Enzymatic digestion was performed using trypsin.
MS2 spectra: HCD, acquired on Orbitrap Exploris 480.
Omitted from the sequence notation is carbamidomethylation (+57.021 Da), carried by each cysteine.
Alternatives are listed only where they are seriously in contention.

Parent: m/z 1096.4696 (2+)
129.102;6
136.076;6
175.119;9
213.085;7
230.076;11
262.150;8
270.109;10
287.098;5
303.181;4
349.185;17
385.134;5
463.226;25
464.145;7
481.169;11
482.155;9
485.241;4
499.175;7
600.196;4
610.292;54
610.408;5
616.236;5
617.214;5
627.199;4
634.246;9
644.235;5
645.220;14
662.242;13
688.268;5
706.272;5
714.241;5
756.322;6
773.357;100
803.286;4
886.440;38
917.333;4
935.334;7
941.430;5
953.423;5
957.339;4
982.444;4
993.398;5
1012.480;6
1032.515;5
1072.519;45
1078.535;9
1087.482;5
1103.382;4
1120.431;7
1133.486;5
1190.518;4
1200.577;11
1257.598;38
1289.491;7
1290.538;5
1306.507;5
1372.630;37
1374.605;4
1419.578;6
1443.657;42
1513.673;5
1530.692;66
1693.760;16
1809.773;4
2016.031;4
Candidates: {"NDGPDYSADGQWIYFNSSR": "high"}
Chemical formula: C96H130N26O34; Monoisotopic mass: 2190.9243 Da; Mass error: +0.2 ppm; Intensity explained: 83%; Cleavages seen: 16 of 18
Matched peaks:
129.102;6 "?"
136.076;6 "imm. Y"
175.119;9 "y1+"
213.085;7 "internal-PD"
230.076;11 "b2+"
262.150;8 "y2+"
270.109;10 "internal-DGP"
287.098;5 "b3+"
303.181;4 "?"
349.185;17 "y3+"
385.134;5 "internal-DGPD"
463.226;25 "y4+"
464.145;7 "?"
481.169;11 "b5-H2O+"
482.155;9 "b5-NH3+"
485.241;4 "?"
499.175;7 "b5+"
600.196;4 "?"
610.292;54 "y5+"
610.408;5 "?"
616.236;5 "?"
617.214;5 "?"
627.199;4 "?"
634.246;9 "a6+"
644.235;5 "b6-H2O+"
645.220;14 "b6-NH3+"
662.242;13 "b6+"
688.268;5 "?"
706.272;5 "?"
714.241;5 "?"
756.322;6 "y6-NH3+"
773.357;100 "y6+"
803.286;4 "b8-NH3+"
886.440;38 "y7+"
917.333;4 "b9-H2O+"
935.334;7 "b9+"
941.430;5 "?"
953.423;5 "y16++"
957.339;4 "?"
982.444;4 "?"
993.398;5 "?"
1012.480;6 "?"
1032.515;5 "?"
1072.519;45 "y8+"
1078.535;9 "?"
1087.482;5 "?"
1103.382;4 "b11-NH3+"
1120.431;7 "?"
1133.486;5 "?"
1190.518;4 "?"
1200.577;11 "y9+"
1257.598;38 "y10+"
1289.491;7 "?"
1290.538;5 "?"
1306.507;5 "b12+"
1372.630;37 "y11+"
1374.605;4 "?"
1419.578;6 "b13+"
1443.657;42 "y12+"
1513.673;5 "y13-NH3+"
1530.692;66 "y13+"
1693.760;16 "y14+"
1809.773;4 "?"
2016.031;4 "?"